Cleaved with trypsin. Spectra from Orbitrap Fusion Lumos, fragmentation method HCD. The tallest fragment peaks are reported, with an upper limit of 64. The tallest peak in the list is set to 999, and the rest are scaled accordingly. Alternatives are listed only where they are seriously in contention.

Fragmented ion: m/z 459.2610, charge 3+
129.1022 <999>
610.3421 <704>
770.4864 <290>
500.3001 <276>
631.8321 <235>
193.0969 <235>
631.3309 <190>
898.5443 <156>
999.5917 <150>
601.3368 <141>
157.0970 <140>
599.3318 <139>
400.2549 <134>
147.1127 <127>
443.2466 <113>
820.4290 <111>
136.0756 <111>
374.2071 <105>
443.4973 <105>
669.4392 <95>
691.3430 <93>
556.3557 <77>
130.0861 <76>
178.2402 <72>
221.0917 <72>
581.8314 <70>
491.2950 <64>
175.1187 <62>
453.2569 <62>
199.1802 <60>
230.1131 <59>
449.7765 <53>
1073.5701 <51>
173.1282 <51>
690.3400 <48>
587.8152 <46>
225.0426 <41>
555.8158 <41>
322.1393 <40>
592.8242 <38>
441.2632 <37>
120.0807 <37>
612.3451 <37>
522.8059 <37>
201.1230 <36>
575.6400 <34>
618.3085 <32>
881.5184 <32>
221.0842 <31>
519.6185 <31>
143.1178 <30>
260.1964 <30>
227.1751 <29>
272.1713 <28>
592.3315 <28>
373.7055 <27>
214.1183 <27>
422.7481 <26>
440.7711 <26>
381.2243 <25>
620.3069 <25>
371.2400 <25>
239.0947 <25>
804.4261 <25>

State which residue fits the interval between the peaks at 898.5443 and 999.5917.
Spacing 101.0474 -> threonine (T), residue mass 101.0477.

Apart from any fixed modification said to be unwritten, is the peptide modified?
No, none to report.

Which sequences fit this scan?
GVGYTQTLRPGVK
Confidence: 0.99

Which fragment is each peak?
y1+ at 147.1127; y4+ at 400.2549; y5+ at 556.3557; y6+ at 669.4392; y7+ at 770.4864; y8+ at 898.5443; y8++ at 449.7765; y9+ at 999.5917; y9++ at 500.3001; y10++ at 581.8314; y11++ at 610.3421; b2+ at 157.0970; b3+ at 214.1183; b10+ at 1073.5701; y1-NH3+ at 130.0861; y8-NH3+ at 881.5184; y8-H2O++ at 440.7711; y8-NH3++ at 441.2632; y9-H2O++ at 491.2950; y11-H2O++ at 601.3368; a2+ at 129.1022; p-H2O+++ at 453.2569; int(GY-CO) at 193.0969; int(GY) at 221.0917; int(TQ) at 230.1131; int(GYT) at 322.1393; int(TLR) at 371.2400; imm. Y at 136.0756

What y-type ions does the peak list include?
y1, y4, y5, y6, y7, y8, y9, y10 and y11.

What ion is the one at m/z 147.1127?
For m/z 147.1127, the assignment is y1+: the last residue (K), charge 1+.

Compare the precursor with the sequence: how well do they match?
The theoretical m/z is 459.2613, which gives an error of -0.6 ppm.